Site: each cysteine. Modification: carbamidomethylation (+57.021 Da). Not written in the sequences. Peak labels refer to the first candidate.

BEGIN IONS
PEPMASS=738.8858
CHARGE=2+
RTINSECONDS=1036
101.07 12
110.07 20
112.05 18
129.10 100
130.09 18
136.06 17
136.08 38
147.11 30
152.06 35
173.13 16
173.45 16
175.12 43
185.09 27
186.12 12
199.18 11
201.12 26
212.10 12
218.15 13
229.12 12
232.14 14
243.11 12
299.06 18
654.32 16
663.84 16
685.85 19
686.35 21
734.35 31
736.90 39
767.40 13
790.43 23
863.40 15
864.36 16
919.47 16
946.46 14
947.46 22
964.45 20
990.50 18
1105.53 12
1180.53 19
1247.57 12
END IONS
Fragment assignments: y1 +K (147.11), y2 +A (218.15), y6 (767.40), b2 +DL (229.12), y1-18 (129.10), y1-17 (130.09), a2 (201.12)
Rank 1: DLPVERMFRDAK (confidence 0.75) or none of these (confidence 0.25)
Observed mass: 1475.757 Da

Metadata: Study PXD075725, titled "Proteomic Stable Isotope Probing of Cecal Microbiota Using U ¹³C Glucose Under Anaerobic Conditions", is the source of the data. Conditions of this sample: organism: mouse cecal microbiota; treatment: 100% U-13C glucose labelling; medium: deoxygenated M9 medium with 0.3 g/L sodium thioglycolate; setting: anaerobic incubation. Peptides were produced with trypsin as the protease. Data were collected with HCD fragmentation on Orbitrap Fusion Lumos.